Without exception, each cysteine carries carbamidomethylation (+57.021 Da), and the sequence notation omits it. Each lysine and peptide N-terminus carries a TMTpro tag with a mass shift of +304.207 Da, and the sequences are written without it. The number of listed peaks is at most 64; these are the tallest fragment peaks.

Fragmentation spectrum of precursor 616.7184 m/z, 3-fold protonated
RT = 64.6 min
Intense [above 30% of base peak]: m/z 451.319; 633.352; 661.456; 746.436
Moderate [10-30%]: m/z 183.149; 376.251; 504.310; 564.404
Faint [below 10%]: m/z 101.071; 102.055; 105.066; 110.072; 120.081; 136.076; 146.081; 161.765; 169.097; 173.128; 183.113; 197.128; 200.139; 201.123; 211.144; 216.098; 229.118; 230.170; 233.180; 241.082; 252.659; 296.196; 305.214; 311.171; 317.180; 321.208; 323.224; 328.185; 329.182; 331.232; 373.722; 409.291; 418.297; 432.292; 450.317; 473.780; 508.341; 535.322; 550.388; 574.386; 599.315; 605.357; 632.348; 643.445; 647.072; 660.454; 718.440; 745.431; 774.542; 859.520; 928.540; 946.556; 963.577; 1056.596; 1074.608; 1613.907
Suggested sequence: AQEILSQLPIK, very strong, 99%
Mods: only the fixed ones
Elemental formula: C72[13C]14H148N16[15N]4O23
Error: -2.4 ppm
Matched intensity: 81%
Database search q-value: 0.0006
From protein: Glutaredoxin-1 (GLRX, P35754)
Protein positions: 29-39
Organism: Homo sapiens
Precursor neutral mass: 1847.133 Da
Residues the ladder does not order: none
Interpreted peaks: 101.071 -> Q immonium | 102.055 -> E immonium | 173.128 -> int LS-CO | 183.113 -> int LS-H2O | 183.149 -> int LP-CO | 201.123 -> int LS | 211.144 -> int LP | 216.098 -> int SQ | 305.214 -> intact tag | 311.171 -> int LSQ-H2O | 329.182 -> int LSQ | 331.232 -> y3^2 | 376.251 -> b1 | 451.319 -> y1 | 504.310 -> b2 | 564.404 -> y2 | 605.357 -> a3 | 633.352 -> b3 | 643.445 -> y3-H2O | 661.456 -> y3 | 718.440 -> a4 | 746.436 -> b4 | 774.542 -> y4 | 859.520 -> b5 | 928.540 -> b6-H2O | 946.556 -> b6 | 1056.596 -> b7-H2O | 1074.608 -> b7

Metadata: The biological material was derived from Homo sapiens. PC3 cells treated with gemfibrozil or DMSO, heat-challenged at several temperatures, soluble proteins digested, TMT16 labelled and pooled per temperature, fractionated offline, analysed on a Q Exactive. The sample: strain: PC3; fraction: 18. Protein digestion was performed with trypsin. Spectra were acquired by HCD fragmentation; the instrument was Q Exactive.